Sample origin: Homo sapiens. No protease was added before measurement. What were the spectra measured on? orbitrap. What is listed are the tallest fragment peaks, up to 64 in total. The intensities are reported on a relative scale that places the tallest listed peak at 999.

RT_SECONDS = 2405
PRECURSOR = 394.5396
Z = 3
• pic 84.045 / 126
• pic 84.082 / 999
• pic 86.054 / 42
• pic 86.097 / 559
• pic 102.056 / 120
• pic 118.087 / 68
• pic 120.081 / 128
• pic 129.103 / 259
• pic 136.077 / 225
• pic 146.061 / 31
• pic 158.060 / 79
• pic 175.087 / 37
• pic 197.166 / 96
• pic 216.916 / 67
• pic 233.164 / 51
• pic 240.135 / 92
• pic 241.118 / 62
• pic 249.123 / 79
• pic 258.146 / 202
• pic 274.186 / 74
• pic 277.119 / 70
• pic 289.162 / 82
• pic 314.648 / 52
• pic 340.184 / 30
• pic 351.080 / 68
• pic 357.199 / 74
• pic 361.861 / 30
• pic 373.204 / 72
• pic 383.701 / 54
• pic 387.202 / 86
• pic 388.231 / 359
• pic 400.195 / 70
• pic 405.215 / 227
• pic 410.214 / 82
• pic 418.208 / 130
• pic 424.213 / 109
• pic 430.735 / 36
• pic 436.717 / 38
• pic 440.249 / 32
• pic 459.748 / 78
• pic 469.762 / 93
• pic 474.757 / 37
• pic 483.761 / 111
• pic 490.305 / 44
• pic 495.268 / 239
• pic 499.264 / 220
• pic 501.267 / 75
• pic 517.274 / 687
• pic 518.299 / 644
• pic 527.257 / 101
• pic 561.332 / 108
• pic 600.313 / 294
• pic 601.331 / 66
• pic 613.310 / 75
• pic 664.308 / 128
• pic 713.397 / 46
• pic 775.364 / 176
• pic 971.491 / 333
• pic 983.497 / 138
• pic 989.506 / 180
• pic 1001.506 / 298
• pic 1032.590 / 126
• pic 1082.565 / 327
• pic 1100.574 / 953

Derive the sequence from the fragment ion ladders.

Precursor: m/z 394.5396; charge: 3+; neutral mass: 1180.597 Da.

Here is the y series, read from the C-terminus and starting from water plus a proton (19.018):
y1 118.087: +99.069 = V
y2 274.186: +156.099 = R
y3 388.231: +114.045 = N
y4 517.274: +129.043 = E
y5 664.308: +147.034 = M(+15.99)
Remainder from the last y ion to MH+: 517.30 = a stretch of undetermined residues

b ladder (N-terminus first), start = proton (1.007):
b2 258.146: +257.139 = a gap consistent with E + K, or R + T
b3 405.215: +147.069 = F
b4 518.299: +113.084 = L/I

The steps fix (257.139 Da)FLM[+15.9949]ENRV, where a mass stands for residues that they leave open. Read L as L or I.

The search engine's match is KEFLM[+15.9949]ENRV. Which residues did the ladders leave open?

Gap 257.139 -> KE (257.138)
Whole peptide: calculated 1180.591 Da, measured 1180.597.

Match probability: 99%
Assignments:
| m/z | ion |
|---|---|
| 84.045 | Imm-E-H2O |
| 84.082 | Imm-K-NH3 |
| 86.097 | Imm-L/I |
| 102.056 | Imm-E |
| 118.087 | y1 |
| 120.081 | Imm-F |
| 240.135 | b2-H2O |
| 241.118 | b2-NH3 |
| 258.146 | b2 |
| 274.186 | y2 |
| 373.204 | precursor-CH4SO+++ |
| 387.202 | b3-H2O |
| 388.231 | y3 |
| 400.195 | internal ENR |
| 405.215 | b3 |
| 490.305 | a4 |
| 499.264 | y4-H2O |
| 501.267 | b4-NH3 |
| 517.274 | y4 |
| 518.299 | b4 |
| 527.257 | y8++ |
| 600.313 | y5-CH4SO |
| 664.308 | y5 |
| 713.397 | y6-CH4SO |
| 989.506 | y8-CH4SO |